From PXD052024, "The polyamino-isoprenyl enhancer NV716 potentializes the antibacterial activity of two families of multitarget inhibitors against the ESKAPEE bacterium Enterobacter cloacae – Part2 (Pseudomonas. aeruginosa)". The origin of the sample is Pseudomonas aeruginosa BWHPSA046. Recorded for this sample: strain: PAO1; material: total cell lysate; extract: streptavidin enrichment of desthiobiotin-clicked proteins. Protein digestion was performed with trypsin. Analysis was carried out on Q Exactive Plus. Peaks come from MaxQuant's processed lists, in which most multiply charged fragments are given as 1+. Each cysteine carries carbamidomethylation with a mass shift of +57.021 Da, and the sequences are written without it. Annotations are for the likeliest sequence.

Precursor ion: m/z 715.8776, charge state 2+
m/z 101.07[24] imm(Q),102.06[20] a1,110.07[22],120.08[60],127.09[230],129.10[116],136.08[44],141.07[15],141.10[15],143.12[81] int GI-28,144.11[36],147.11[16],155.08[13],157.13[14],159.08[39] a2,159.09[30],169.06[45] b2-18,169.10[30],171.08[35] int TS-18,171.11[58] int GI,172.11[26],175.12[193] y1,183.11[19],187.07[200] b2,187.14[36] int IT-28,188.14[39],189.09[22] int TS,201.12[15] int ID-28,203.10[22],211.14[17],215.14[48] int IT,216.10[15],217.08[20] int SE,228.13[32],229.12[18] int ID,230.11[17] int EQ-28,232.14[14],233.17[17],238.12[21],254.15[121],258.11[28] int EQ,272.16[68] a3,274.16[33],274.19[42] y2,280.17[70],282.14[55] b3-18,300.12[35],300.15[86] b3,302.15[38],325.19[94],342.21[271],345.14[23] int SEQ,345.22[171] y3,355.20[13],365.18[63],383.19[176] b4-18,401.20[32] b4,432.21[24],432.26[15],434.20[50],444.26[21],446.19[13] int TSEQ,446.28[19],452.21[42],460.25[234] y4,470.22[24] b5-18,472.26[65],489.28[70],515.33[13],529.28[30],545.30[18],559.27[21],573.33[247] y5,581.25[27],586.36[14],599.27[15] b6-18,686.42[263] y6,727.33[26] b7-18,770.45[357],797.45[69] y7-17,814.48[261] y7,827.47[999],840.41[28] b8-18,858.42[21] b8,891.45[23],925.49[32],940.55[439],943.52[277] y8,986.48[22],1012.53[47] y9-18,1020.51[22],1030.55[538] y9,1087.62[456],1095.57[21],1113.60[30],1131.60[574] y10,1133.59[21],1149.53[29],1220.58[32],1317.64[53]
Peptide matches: {"EGITSEQLIDAVR": "confident"}
Chemical formula: C60H103N17O23
Monoisotopic mass: 1429.7413 Da
Share of listed intensity explained: 48%
Backbone bonds with an ion: 11 of 12
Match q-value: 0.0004
Protein match: Methionine--tRNA ligase (metG, Q9HYC7)
Residues: 65-77
Organism: Pseudomonas aeruginosa
Observed mass: 1429.741 Da
Order not shown by the fragments: E1-G2